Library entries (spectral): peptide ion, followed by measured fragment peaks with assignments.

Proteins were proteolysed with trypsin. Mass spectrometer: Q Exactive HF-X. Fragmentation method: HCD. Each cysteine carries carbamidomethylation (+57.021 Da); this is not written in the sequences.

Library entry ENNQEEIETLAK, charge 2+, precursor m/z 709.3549
102.057 | 32 [a1]
129.104 | 31 [y1-H2O]
136.077 | 22
147.115 | 48 [y1]
159.094 | 44
175.122 | 86
218.153 | 63 [y2]
226.085 | 49 [b2-H2O]
244.096 | 26 [b2]
272.138 | 42
273.123 | 28
323.104 | 25
331.238 | 27 [y3]
340.130 | 43 [b3-H2O]
357.157 | 22 [NNQ internal]
358.214 | 27
432.287 | 51 [y4]
434.136 | 23
441.195 | 25
451.165 | 22
458.220 | 51
468.188 | 22 [b4-H2O]
519.263 | 23
561.335 | 64 [y5]
587.341 | 25
594.309 | 98
674.421 | 54 [y6]
691.351 | 39
692.319 | 100
757.440 | 29
758.439 | 30
803.463 | 76 [y7]
819.462 | 24
829.484 | 29
929.538 | 22
930.527 | 45
932.507 | 88 [y8]
1030.575 | 29
1031.579 | 75
1174.613 | 22 [y10]
Conf.: 99%

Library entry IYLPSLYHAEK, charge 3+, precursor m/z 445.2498
120.083 | 9
129.104 | 15 [y1-H2O]
136.078 | 42 [immonium Y]
147.115 | 12 [y1]
157.136 | 50
171.115 | 12
173.131 | 100
185.131 | 15
199.184 | 9
201.126 | 52
226.158 | 9
227.180 | 7
244.169 | 42
249.163 | 47 [a2]
261.160 | 15
277.159 | 19 [b2]
300.159 | 12
301.193 | 7
314.212 | 11
367.275 | 12
392.201 | 10
409.298 | 37
427.310 | 82
463.240 | 31
472.752 | 43 [y8(2+)]
476.272 | 13
484.257 | 7 [y4]
576.327 | 36
589.357 | 11
610.371 | 19
628.413 | 7
647.324 | 7 [y5]
689.411 | 50
704.386 | 42
760.409 | 7 [y6]
765.473 | 11
847.444 | 18 [y7]
863.486 | 7
944.500 | 17 [y8]
976.571 | 9
Conf.: 99%

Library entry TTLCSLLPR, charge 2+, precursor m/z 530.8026
120.083 | 36
129.104 | 8
130.088 | 23
143.120 | 23
157.099 | 11
171.115 | 20
173.131 | 14
175.107 | 23 [a2]
175.122 | 12 [y1]
185.095 | 26 [b2-H2O]
187.147 | 10
199.183 | 15
201.126 | 9
203.105 | 26 [b2]
227.179 | 8
231.117 | 8
239.179 | 8
255.149 | 8 [y2-NH3]
272.175 | 30 [y2]
284.201 | 43
298.180 | 20 [b3-H2O]
300.921 | 9
304.170 | 12
373.210 | 8 [y6(2+)]
385.260 | 19 [y3]
493.258 | 33
498.346 | 14 [y4]
543.369 | 12
544.370 | 17
564.296 | 41
585.380 | 57 [y5]
627.375 | 9
643.444 | 12
665.346 | 100
745.413 | 78 [y6]
760.421 | 8
778.431 | 79
858.499 | 56 [y7]
891.517 | 15
946.551 | 14
Conf.: 99%

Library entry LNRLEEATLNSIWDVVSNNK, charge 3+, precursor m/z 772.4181
129.104 | 55 [y1-H2O]
147.115 | 19 [y1]
157.136 | 48
159.094 | 26 [immonium W]
169.136 | 28
183.153 | 22
185.131 | 40
197.132 | 29
200.142 | 30 [a2]
211.147 | 28
228.137 | 40 [b2]
299.176 | 42
300.929 | 47
310.216 | 34
375.203 | 17 [y3]
430.235 | 55
462.238 | 61 [y4]
561.309 | 33 [y5]
612.333 | 32 [b11-H2O(2+)]
621.343 | 26 [b11(2+)]
660.375 | 23 [y6]
734.436 | 45
745.457 | 24
775.411 | 41 [y7]
826.455 | 21 [b7]
833.478 | 17
838.516 | 61
874.501 | 54
909.482 | 17 [b8-H2O]
927.499 | 24 [b8]
946.553 | 25
961.488 | 100 [y8]
987.580 | 21
1003.090 | 26
1040.591 | 26 [b9]
1052.620 | 15
1066.635 | 19
1101.634 | 25
1223.637 | 17
1354.739 | 19 [b12]
Conf.: 99%

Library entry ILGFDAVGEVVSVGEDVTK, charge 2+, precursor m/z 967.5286
199.183 | 31 [a2]
227.179 | 25 [b2]
229.122 | 12 [EV internal]
284.200 | 22 [b3]
358.166 | 37
391.167 | 18 [GFDA internal]
401.221 | 14
403.277 | 12
433.215 | 14 [LGFD internal]
490.236 | 14
504.252 | 17
560.245 | 11
599.323 | 78 [b6-H2O]
603.323 | 24
617.338 | 11 [b6]
631.282 | 12
648.328 | 34 [y6]
712.409 | 21
716.406 | 10 [b7]
747.398 | 12 [y7]
834.432 | 44 [y8]
875.475 | 11
933.506 | 37 [y9]
962.507 | 21
1032.574 | 28 [y10]
1051.557 | 10
1091.552 | 40
1119.641 | 11
1122.595 | 16
1161.616 | 12 [y11]
1190.621 | 29
1218.638 | 100 [y12]
1261.661 | 27
1289.745 | 14
1317.706 | 29 [y13]
1332.699 | 26
1360.782 | 16
1388.743 | 15 [y14]
1463.743 | 12
1503.772 | 15 [y15]
Conf.: 99%

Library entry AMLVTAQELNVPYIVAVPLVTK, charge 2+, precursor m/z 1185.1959
136.078 | 16 [immonium Y]
183.152 | 7 [PL-CO internal]
203.087 | 12 [b2]
211.148 | 8 [PL internal]
248.163 | 7 [y2]
292.134 | 14
300.955 | 11
316.173 | 20 [b3]
363.171 | 7
415.243 | 9 [b4]
440.223 | 9
454.235 | 7
516.290 | 8 [b5]
541.251 | 11
544.321 | 10 [PYIVA internal]
554.301 | 14
557.374 | 100 [y5]
569.323 | 9 [b6-H2O]
587.328 | 7 [b6]
591.284 | 9
643.399 | 14
656.447 | 10 [y6]
704.369 | 9
727.482 | 14 [y7]
756.395 | 8
837.484 | 10
844.433 | 12 [b8]
855.490 | 13
954.563 | 9
957.535 | 7
1016.499 | 10
1016.995 | 17
1071.570 | 8 [b10]
1170.634 | 29 [b11]
1199.755 | 72 [y11]
1298.831 | 11 [y12]
1412.880 | 14 [y13]
1525.973 | 11 [y14]
1526.952 | 7
1579.773 | 8
Conf.: 99%